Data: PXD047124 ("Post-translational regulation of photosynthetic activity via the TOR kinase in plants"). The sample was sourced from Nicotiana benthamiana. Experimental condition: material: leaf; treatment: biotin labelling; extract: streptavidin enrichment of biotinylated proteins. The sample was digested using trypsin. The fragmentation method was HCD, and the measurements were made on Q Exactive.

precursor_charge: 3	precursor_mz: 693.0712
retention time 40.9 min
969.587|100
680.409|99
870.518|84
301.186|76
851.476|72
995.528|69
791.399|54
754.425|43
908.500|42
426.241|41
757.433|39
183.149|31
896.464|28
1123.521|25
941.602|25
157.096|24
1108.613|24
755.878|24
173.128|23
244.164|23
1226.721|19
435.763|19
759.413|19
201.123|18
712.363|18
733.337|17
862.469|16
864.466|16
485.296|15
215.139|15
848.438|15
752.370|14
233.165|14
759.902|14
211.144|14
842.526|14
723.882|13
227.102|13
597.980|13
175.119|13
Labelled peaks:
- 969.587: b9
- 870.518: b8
- 851.476: y7
- 995.528: y9
- 754.425: y6
- 908.500: y8
- 426.241: y7^2
- 757.433: b7
- 1108.613: y10
- 173.128: int IS-28
- 244.164: y2
- 1226.721: b12
- 435.763: b8^2
- 201.123: int IS
- 485.296: b9^2
- 842.526: a8
Possible identities:
1. LLRPGGYLVISGPPVQWPK, 90%
Molecular formula: C100H157N25O23; Calculated mass: 2076.1884 Da; Explained intensity: 51%; Cleavages seen: 8 of 18; Precursor neutral mass: 2076.192 Da; Order taken from the database: L1-Y7, P14-W17, P18-K19